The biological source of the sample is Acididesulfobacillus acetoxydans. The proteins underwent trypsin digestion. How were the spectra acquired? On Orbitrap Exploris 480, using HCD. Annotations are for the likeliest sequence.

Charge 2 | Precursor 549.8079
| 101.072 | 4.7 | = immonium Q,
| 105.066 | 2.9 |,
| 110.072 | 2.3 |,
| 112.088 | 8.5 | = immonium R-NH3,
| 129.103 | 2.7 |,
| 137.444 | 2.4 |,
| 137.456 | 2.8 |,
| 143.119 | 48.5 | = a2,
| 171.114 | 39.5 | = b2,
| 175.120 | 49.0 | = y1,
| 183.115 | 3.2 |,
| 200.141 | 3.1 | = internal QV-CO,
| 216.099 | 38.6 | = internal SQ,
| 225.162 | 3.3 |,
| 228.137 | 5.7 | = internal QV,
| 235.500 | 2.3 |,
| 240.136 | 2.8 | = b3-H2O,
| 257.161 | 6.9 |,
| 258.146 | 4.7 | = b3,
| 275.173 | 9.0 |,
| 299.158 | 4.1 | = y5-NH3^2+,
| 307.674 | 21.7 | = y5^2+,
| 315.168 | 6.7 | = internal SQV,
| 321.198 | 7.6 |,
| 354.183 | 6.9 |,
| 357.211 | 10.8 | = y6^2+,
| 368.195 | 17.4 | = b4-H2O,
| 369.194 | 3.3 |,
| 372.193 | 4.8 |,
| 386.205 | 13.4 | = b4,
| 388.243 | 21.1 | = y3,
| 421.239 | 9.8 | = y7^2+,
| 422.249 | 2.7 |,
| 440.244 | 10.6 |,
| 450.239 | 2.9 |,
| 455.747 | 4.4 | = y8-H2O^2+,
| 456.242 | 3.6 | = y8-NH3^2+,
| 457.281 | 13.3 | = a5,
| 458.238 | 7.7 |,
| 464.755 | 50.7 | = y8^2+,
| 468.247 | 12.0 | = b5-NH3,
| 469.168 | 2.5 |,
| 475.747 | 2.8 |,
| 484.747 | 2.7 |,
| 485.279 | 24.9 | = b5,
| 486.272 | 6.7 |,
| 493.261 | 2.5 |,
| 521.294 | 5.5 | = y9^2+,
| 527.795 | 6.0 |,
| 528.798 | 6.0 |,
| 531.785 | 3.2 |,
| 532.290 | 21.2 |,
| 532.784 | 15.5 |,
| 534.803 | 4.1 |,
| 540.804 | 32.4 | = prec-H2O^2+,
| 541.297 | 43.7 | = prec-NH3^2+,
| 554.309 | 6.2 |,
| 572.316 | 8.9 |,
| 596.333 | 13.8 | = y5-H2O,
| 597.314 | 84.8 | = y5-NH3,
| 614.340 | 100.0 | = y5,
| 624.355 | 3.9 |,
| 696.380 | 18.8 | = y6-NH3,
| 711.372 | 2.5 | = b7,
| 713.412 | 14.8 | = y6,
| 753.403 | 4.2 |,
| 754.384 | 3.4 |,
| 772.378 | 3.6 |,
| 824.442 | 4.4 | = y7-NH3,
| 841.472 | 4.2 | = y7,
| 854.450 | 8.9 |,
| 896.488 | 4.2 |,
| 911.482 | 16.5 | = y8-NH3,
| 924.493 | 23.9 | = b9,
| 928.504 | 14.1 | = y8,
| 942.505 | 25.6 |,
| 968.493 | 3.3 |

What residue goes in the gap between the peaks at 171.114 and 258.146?
The difference is 87.032, which corresponds to serine (S), residue mass 87.032.

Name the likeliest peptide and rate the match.
GISQVPEGRR [almost certain]

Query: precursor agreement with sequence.
The mass error is +6.4 ppm, as the calculated m/z is 549.8044.

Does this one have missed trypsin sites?
1, on the C-terminal side of R9.